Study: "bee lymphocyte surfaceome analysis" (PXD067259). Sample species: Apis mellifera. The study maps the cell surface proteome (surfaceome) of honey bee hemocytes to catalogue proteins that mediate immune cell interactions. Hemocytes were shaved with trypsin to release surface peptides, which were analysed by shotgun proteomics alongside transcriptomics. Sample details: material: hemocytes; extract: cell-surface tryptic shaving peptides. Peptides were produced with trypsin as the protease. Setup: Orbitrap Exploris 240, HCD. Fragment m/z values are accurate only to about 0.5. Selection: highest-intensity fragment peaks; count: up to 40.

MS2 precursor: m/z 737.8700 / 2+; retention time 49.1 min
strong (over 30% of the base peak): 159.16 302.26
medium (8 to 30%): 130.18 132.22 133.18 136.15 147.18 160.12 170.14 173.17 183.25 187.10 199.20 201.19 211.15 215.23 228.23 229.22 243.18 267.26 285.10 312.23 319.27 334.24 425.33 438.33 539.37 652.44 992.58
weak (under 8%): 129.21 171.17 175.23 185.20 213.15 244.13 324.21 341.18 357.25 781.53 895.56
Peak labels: 133.18 [y1]; 319.27 [y2]; 199.20 [b2]; 312.23 [b3]; 425.33 [b4]; 539.37 [b5]; 652.44 [b6]; 781.53 [b7]; 895.56 [b8]; 302.26 [y2-NH3]; 992.58 [b9-NH3]; 159.16 [Imm-W]
Peptide call: TPILNLENNFWN, probability 99%
Modifications: none
Chemical formula: C68H99N17O20
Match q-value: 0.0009
Peptide ends: one end was not made by the enzyme
Residues the ladder does not order: T1-P2, N9-F10